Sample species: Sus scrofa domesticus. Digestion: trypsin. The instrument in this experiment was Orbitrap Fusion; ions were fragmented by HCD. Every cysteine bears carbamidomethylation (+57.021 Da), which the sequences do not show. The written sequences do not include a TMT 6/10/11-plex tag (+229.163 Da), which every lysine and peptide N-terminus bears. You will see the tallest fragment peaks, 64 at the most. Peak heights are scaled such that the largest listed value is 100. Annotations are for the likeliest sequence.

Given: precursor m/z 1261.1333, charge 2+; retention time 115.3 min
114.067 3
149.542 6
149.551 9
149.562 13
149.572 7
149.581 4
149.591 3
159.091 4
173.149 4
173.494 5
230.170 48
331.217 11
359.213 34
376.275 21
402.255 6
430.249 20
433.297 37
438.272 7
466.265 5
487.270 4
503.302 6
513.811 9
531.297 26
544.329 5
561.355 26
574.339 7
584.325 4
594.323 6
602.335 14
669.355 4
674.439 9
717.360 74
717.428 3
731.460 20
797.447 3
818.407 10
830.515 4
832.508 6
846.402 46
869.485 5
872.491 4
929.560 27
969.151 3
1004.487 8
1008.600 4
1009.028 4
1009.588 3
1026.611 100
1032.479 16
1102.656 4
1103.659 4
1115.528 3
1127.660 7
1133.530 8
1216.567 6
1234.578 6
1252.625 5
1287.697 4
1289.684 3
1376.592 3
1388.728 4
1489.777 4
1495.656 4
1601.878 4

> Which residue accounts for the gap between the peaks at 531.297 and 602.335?
They sit 71.038 apart, and that matches alanine (A) (residue mass 71.037).

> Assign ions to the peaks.
376.275 -> y1 +K; 433.297 -> y2 +G; 561.355 -> y3 +Q; 674.439 -> y4 +L; 731.460 -> y5 +G; 832.508 -> y6 +T; 929.560 -> y7 +P; 1026.611 -> y8 +P; 1127.660 -> y9 +T; 1287.697 -> y10 +C; 1388.728 -> y11 +T; 1489.777 -> y12 +T; 359.213 -> b1 +E; 430.249 -> b2 +A; 531.297 -> b3 +T; 602.335 -> b4 +A; 717.360 -> b5 +D; 846.402 -> b6 +E; 1032.479 -> b7 +W; 1133.530 -> b8 +T; 1234.578 -> b9 +T; 1495.656 -> b11 +CT; 544.329 -> y3-NH3; 1008.600 -> y8-H2O; 1009.588 -> y8-NH3; 584.325 -> b4-H2O; 1115.528 -> b8-H2O; 1216.567 -> b9-H2O; 1376.592 -> b10-H2O; 331.217 -> a1; 402.255 -> a2; 503.302 -> a3; 574.339 -> a4; 818.407 -> a6; 1004.487 -> a7; 1252.625 -> p-NH3 2+; 466.265 -> PPTGL internal; 594.323 -> PPTGLQ internal; 159.091 -> imm(W); 230.170 -> intact tag

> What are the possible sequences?
EATADEWTTCTPPTGLQGK
Probability: 99%

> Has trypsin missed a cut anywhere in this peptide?
Zero missed sites.

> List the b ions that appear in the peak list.
b1, b2, b3, b4, b5, b6, b7, b8, b9 and b11.

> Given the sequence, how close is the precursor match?
m/z (calc) = 1261.1359; error = -2.0 ppm.